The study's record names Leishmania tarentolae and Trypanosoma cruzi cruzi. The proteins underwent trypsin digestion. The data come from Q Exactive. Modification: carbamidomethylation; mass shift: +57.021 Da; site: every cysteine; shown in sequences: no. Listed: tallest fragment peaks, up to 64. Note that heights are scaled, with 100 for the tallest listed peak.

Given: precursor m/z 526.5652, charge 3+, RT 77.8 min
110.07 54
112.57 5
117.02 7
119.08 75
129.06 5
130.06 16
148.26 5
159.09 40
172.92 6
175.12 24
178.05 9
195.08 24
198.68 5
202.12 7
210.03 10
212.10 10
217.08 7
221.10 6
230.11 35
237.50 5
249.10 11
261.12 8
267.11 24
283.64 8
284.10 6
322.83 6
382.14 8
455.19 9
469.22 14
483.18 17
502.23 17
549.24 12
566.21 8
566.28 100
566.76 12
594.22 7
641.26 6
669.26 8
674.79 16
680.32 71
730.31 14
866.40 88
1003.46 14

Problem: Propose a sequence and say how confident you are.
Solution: TQTDEHWNPYMR, probability 99%

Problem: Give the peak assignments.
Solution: 110.07 (immonium H); 159.09 (immonium W); 175.12 (y1); 202.12 (a2); 212.10 (b2-H2O); 217.08 (TD internal); 230.11 (b2); 249.10 (EH-H2O internal); 261.12 (PY internal); 267.11 (EH internal); 283.64 (y4^2); 382.14 (DEH internal); 469.22 (y3); 483.18 (TDEH internal); 502.23 (y7^2); 566.28 (y4); 566.76 (y8^2); 674.79 (y10^2); 680.32 (y5); 730.31 (y11-NH3^2); 866.40 (y6); 1003.46 (y7)

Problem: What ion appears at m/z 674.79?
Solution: m/z 674.79 is labelled y10^2, which refers to the last 10 residues (TDEHWNPYMR), charge 2+.